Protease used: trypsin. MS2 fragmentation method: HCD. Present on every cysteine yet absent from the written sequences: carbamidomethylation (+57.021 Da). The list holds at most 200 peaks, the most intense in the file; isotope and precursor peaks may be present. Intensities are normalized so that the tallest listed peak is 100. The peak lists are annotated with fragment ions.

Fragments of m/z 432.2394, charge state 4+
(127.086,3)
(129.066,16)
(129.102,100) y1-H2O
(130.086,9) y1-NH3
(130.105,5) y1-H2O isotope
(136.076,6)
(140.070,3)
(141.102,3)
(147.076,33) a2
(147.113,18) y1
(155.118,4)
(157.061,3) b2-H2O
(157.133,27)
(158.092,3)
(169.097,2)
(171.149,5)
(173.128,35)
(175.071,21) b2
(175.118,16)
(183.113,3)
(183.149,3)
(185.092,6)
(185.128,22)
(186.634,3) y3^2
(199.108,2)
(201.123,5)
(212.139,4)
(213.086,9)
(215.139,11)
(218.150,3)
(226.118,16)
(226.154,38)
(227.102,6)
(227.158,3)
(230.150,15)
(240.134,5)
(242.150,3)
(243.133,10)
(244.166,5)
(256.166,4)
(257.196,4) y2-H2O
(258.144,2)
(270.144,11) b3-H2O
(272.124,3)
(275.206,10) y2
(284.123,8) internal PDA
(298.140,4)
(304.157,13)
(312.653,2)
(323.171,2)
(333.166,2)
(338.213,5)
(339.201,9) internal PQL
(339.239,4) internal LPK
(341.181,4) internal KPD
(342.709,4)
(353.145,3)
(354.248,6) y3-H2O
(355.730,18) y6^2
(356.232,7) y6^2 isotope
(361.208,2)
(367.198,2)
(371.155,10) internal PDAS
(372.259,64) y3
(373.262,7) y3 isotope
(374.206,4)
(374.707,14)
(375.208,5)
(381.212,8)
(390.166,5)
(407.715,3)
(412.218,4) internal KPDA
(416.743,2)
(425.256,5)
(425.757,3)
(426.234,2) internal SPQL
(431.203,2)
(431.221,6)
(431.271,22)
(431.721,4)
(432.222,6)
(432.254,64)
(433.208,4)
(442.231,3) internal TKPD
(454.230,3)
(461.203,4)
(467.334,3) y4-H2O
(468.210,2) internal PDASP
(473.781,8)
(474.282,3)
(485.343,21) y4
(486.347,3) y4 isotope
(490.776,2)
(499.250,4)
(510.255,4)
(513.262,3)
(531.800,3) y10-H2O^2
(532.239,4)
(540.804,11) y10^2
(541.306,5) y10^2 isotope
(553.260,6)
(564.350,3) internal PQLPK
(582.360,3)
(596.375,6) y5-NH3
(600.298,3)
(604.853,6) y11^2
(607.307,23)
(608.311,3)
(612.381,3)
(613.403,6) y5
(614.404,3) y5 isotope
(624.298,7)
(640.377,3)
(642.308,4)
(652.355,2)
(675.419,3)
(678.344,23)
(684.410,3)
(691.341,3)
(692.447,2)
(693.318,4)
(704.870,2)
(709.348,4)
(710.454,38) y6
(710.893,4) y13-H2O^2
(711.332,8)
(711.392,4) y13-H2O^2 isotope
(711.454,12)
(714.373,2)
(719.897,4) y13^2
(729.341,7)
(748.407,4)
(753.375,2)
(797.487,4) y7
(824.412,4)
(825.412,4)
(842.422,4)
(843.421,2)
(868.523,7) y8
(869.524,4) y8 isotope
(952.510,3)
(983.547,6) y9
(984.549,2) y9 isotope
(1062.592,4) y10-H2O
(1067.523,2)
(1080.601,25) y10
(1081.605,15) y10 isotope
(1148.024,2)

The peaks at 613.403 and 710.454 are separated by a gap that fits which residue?
The interval measures 97.051 and matches proline (P), residue mass 97.053.

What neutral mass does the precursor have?
(m/z − 1.00728) × 4 = 1724.928 Da.

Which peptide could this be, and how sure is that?
  SSIETKPDASPQLPKK	confident, 99%

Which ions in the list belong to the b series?
b2.